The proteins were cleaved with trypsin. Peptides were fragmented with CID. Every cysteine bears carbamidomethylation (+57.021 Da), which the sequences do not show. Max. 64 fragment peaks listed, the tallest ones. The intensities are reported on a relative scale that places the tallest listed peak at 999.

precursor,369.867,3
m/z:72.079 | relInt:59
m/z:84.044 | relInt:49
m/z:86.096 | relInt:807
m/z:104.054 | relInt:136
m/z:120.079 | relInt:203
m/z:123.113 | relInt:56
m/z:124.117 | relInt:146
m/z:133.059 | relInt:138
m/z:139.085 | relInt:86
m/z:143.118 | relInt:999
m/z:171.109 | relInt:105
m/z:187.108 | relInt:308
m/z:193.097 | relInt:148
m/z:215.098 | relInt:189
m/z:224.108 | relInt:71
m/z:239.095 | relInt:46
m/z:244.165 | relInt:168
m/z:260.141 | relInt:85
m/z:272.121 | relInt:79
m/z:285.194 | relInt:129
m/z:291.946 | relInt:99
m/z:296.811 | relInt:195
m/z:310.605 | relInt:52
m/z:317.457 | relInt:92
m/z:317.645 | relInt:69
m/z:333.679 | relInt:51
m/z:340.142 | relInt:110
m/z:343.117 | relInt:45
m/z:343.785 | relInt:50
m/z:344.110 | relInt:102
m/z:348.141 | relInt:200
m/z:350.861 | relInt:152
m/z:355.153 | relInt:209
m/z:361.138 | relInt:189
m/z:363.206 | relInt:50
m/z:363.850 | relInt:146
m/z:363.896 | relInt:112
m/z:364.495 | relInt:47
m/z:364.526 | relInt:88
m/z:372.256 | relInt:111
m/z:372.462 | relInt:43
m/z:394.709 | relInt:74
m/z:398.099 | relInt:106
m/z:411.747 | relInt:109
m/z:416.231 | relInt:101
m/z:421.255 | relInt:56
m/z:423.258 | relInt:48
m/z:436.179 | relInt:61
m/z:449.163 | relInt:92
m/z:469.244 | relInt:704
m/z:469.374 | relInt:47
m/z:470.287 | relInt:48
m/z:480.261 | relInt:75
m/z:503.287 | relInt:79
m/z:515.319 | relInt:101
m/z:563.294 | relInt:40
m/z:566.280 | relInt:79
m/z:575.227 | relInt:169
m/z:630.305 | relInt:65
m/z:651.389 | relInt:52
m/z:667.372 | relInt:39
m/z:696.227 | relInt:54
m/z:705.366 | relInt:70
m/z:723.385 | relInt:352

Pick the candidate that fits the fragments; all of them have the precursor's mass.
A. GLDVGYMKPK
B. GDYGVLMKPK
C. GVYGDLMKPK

A, namely GLDVGYMKPK.

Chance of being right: 0.95
Matched peaks:
72.079,immonium V
86.096,immonium L/I
104.054,immonium M
143.118,a2
244.165,y2
350.861,y9 3+
372.256,y3
469.244,y8 2+
723.385,y6